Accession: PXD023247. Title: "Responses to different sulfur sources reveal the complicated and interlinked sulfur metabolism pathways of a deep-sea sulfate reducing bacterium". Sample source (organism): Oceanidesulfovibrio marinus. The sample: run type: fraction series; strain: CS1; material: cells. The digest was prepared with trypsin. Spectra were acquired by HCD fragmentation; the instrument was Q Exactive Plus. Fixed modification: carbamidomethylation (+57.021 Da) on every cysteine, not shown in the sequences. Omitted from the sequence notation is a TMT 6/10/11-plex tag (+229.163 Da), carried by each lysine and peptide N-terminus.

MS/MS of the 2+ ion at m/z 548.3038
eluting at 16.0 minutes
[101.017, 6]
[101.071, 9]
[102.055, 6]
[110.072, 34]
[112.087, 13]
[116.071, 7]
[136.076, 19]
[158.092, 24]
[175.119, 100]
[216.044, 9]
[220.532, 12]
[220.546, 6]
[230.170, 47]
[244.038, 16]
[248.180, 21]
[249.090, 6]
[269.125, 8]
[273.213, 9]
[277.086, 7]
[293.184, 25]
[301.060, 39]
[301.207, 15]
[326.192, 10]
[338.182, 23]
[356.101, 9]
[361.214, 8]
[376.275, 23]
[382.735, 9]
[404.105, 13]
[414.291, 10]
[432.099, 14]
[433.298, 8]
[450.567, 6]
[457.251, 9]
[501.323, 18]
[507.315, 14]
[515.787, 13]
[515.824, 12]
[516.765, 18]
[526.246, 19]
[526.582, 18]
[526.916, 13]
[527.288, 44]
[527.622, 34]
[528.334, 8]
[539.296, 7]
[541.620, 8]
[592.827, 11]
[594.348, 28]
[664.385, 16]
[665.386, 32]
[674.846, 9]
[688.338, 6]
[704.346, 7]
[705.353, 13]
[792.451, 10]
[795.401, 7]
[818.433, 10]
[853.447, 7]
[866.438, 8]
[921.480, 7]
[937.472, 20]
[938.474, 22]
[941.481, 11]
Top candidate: ALSYQER
Chance of being right: 0.98
Alternatives: none
PTMs: only the fixed ones; Precursor error: +0.7 ppm; Intensity explained: 31%; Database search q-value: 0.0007; Stretches of unproven order: none
Matched peaks:
[101.017, 6] = none
[101.071, 9] = immonium Q
[102.055, 6] = immonium E
[110.072, 34] = none
[112.087, 13] = immonium R-17
[116.071, 7] = none
[136.076, 19] = immonium Y
[158.092, 24] = y1-17
[175.119, 100] = y1
[216.044, 9] = none
[220.532, 12] = none
[220.546, 6] = none
[230.170, 47] = whole tag
[244.038, 16] = none
[248.180, 21] = none
[249.090, 6] = none
[269.125, 8] = none
[273.213, 9] = a1
[277.086, 7] = none
[293.184, 25] = none
[301.060, 39] = none
[301.207, 15] = b1
[326.192, 10] = none
[338.182, 23] = none
[356.101, 9] = none
[361.214, 8] = none
[376.275, 23] = none
[382.735, 9] = none
[404.105, 13] = none
[414.291, 10] = b2
[432.099, 14] = none
[433.298, 8] = none
[450.567, 6] = none
[457.251, 9] = none
[501.323, 18] = b3
[507.315, 14] = none
[515.787, 13] = none
[515.824, 12] = none
[516.765, 18] = none
[526.246, 19] = none
[526.582, 18] = none
[526.916, 13] = none
[527.288, 44] = none
[527.622, 34] = none
[528.334, 8] = none
[539.296, 7] = p-18(2+)
[541.620, 8] = none
[592.827, 11] = none
[594.348, 28] = none
[664.385, 16] = b4
[665.386, 32] = none
[674.846, 9] = none
[688.338, 6] = none
[704.346, 7] = none
[705.353, 13] = none
[792.451, 10] = b5
[795.401, 7] = y6
[818.433, 10] = none
[853.447, 7] = none
[866.438, 8] = none
[921.480, 7] = b6
[937.472, 20] = none
[938.474, 22] = none
[941.481, 11] = none